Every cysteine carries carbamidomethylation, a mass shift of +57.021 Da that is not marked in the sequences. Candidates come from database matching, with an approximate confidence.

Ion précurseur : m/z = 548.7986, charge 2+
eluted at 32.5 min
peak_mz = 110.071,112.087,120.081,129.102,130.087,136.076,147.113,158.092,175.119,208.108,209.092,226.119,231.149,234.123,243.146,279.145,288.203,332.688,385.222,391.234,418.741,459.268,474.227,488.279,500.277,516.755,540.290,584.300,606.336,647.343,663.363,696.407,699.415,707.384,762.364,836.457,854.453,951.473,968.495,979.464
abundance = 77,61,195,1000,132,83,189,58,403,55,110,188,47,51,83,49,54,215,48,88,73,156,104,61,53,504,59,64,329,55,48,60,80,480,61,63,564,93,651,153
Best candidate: KNFTFGNIR (0.99)
Calculated mass: 1095.5825 Da; Cleavages seen: 7 of 8; Measured neutral mass: 1095.583 Da; Order taken from the database: G6-N7
Fragment annotation: 175.119 y1 | 288.203 y2 | 459.268 y4 | 606.336 y5 | 707.384 y6 | 854.453 y7 | 968.495 y8 | 243.146 b2 | 158.092 y1-17 | 385.222 y3-17 | 951.473 y8-17 | 226.119 b2-17 | 540.290 precursor-17^2 | 112.087 Imm-R-17 | 120.081 Imm-F

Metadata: Sample conditions: run type: standard. These are HCD spectra. The peptides are synthetic standards.